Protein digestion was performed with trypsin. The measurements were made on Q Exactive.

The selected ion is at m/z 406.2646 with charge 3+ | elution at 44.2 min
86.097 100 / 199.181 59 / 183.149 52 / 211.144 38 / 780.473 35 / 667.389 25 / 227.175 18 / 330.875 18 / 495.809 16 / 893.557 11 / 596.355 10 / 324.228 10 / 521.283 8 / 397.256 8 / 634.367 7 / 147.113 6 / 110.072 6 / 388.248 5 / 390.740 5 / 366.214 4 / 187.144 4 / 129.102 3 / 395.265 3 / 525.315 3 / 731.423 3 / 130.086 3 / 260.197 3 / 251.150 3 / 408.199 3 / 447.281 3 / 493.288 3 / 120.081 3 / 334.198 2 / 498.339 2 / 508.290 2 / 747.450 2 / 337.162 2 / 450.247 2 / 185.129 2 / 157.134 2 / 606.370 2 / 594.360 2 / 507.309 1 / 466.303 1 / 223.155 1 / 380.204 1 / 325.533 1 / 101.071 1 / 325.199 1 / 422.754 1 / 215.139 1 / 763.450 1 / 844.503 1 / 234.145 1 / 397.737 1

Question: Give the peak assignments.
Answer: 86.097: immonium L/I; 199.181: a2; 183.149: int(LP-CO); 211.144: int(LP); 780.473: y7; 667.389: y6; 227.175: b2; 330.875: y9+++; 495.809: y9++; 893.557: y8; 596.355: y5; 324.228: b3; 397.256: y3; 147.113: y1; 110.072: immonium H; 390.740: y7++; 129.102: y1-H2O; 395.265: int(PLLA); 525.315: y4; 130.086: y1-NH3; 260.197: y2; 251.150: int(HI); 408.199: int(AAQH); 447.281: y8++; 334.198: y6++; 508.290: y4-NH3; 337.162: int(AQH); 450.247: int(AQHI); 185.129: int(LA); 157.134: int(LA-CO); 594.360: int(PLLAAQ); 507.309: y4-H2O; 466.303: int(PLLAA); 223.155: int(HI-CO); 101.071: immonium Q; 763.450: y7-NH3

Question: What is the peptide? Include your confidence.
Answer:
* ILPLLAAQHIK [99%]